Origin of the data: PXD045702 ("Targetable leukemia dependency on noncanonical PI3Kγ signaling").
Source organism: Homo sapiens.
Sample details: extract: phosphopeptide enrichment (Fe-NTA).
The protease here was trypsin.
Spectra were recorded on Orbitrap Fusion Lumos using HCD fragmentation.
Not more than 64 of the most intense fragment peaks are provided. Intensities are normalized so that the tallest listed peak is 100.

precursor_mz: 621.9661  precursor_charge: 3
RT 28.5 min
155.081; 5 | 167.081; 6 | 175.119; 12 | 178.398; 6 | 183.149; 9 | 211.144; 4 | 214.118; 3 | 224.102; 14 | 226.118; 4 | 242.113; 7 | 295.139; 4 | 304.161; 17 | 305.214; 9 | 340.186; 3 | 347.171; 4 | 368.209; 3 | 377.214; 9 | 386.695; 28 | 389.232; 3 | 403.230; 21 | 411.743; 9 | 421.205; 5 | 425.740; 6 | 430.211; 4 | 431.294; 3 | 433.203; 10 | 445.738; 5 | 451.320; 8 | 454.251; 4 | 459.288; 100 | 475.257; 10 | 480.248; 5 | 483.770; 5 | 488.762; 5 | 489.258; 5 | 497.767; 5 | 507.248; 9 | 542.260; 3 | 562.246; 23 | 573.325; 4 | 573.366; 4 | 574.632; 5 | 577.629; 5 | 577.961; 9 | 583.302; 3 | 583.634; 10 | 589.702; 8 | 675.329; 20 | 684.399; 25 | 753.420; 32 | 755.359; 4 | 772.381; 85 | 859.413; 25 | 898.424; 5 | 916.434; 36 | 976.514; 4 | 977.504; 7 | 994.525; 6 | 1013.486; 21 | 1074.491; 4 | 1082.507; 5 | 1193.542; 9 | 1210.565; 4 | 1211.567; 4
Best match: [+304.2071]-PGPQS[+79.9663]PGSPLEEER (confident, 99%)
PTMs: a TMTpro tag on the N-terminus and phosphorylation on S5 | Chemical formula: C70[13C]7H124N19[15N]2O30P | Explained intensity: 73% | Bonds covered: 11 of 13 | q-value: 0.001 | Observed mass: 1862.876 Da
Labelled peaks:
155.08 int. GP
175.12 y1
183.15 int. PL-CO
211.14 int. PL
224.10 int. PGS-H2O
226.12 int. PQ
242.11 int. PGS
304.16 y2
305.21 intact tag
340.19 int. PLE
386.70 y6²⁺
421.21 y7-H2O²⁺
430.21 y7²⁺
431.29 a2
433.20 y3
459.29 b2
507.25 y9²⁺
562.25 y4
675.33 y5
684.40 b4
753.42 b5-H3PO4
755.36 y6-NH3
772.38 y6
859.41 y7
898.42 y8-H2O
916.43 y8
994.53 b8-H3PO4
1013.49 y9
1074.49 b8-H2O
1082.51 y10-H3PO4
1210.57 y11-H3PO4
1211.57 y11-H3PO4 13C